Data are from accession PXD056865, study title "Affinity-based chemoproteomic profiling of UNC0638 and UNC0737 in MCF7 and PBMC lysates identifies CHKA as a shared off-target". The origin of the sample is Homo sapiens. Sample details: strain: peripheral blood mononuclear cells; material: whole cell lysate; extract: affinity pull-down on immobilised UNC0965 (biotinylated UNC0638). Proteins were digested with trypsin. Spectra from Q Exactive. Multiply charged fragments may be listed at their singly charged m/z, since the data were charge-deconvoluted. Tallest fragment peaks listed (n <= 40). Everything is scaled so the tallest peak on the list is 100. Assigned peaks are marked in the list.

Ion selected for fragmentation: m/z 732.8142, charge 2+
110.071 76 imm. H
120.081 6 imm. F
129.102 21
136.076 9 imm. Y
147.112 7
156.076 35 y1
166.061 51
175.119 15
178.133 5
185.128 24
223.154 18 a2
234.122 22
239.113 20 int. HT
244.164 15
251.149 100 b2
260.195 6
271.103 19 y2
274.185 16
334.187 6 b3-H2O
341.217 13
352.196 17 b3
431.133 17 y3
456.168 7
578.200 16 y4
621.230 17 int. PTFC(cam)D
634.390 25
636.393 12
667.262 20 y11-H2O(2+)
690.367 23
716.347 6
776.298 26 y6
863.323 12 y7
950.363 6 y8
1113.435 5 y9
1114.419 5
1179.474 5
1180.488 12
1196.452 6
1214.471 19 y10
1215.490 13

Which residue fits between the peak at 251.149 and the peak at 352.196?
The residue mass of threonine (T) is 101.048, which matches the gap of 101.047.

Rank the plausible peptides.
IHTYSSPTFC(cam)DH
Confidence: confident, 99%
Lower-ranked matches: none found